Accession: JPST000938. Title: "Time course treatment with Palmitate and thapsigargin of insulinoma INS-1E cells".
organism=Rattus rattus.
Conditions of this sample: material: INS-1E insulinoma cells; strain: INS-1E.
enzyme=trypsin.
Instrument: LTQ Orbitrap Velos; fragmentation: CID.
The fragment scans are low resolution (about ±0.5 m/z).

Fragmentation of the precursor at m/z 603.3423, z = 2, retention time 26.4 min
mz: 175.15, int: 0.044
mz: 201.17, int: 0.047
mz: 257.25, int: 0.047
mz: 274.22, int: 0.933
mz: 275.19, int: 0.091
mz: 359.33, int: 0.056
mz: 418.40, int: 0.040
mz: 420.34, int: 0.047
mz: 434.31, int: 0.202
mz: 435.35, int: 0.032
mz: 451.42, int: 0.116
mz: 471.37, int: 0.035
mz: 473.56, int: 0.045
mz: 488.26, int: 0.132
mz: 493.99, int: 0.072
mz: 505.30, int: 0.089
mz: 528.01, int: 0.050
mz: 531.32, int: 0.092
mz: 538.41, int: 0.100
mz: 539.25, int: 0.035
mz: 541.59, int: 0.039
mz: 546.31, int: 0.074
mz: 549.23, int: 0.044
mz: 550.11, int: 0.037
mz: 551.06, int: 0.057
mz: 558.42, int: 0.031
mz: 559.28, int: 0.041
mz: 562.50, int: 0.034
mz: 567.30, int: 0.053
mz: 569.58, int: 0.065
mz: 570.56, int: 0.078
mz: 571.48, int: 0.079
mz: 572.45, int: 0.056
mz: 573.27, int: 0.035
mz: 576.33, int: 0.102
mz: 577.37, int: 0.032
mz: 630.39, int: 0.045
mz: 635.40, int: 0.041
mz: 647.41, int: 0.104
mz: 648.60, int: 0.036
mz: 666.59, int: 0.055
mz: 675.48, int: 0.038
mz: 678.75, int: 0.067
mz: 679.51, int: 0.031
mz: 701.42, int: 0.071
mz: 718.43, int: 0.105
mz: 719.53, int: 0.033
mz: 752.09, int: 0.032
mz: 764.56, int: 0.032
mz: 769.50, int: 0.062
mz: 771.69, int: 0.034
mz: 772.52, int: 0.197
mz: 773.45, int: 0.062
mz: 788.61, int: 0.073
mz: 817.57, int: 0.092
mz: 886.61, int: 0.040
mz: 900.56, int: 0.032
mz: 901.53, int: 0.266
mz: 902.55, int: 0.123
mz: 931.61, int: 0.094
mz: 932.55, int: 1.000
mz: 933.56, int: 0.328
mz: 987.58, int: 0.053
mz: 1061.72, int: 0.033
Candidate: (itraq8)-EAAAAVDVR - high
Modifications: an iTRAQ 8-plex tag on the N-terminus
Chemical formula: C44[13C]7H88N15[15N]O17
Calculated mass: 1204.6719 Da
Precursor mass error: -1.5 ppm
Observed mass: 1204.670 Da
Peaks accounted for: {"y1": 175.15, "y2": 274.22, "y4": 488.26, "y6": 630.39, "y7": 701.42, "y8": 772.52, "b1": 434.31, "b2": 505.30, "b3": 576.33, "b4": 647.41, "b5": 718.43, "b6": 817.57, "b7": 932.55, "y2-NH3": 257.25, "y4-NH3": 471.37, "b3-H2O": 558.42, "b1 isotope": 435.35, "b3 isotope": 577.37, "b4 isotope": 648.60, "b5 isotope": 719.53, "y8 isotope": 773.45, "b7 isotope": 933.56}